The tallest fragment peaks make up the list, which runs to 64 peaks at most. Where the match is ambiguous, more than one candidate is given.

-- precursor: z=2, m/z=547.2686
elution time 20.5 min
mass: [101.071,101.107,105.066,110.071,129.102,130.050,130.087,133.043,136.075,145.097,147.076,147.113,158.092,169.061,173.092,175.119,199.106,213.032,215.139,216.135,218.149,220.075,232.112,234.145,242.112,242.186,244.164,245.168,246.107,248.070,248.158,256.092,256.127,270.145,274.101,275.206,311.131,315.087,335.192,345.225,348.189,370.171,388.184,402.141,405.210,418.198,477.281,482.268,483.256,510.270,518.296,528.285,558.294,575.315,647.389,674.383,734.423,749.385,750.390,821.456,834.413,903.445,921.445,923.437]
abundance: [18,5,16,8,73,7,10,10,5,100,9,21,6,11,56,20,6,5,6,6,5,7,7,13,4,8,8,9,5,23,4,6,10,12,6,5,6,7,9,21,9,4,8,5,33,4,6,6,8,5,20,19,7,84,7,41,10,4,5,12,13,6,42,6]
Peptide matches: {"TASC(+57.02)VGLGNSK": "99%"}
Chemical formula: C43H76N14O17S
Backbone bonds with an ion: 9 of 10
Source protein: Acyl-CoA synthetase short-chain family member 3, mitochondrial (ACSS3, Q9H6R3)
Residues: 458-468
Taxon: Homo sapiens
Observed mass: 1092.523 Da
Explained peaks: 145.097 -> a2, 575.315 -> y6, 129.102 -> y1-H2O, 173.092 -> b2, 921.445 -> y9, 674.383 -> y7, 405.210 -> y4, 248.070 -> internal SC(+57.02), 147.113 -> y1, 518.296 -> y5, 834.413 -> y8, 234.145 -> y2, 130.087 -> y1-NH3, 133.043 -> C(cam) immonium, 348.189 -> y3, 388.184 -> y4-NH3, 558.294 -> y6-NH3, 220.075 -> internal SC(+57.02)-CO, 216.135 -> y2-H2O, 101.107 -> K immonium, 402.141 -> b4-H2O, 242.112 -> b3-H2O

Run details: The sample was obtained from Homo sapiens. Conditions of this sample: material: liver tissue; method: LC-MS/MS, Q Exactive HF. Fragmentation was done with HCD.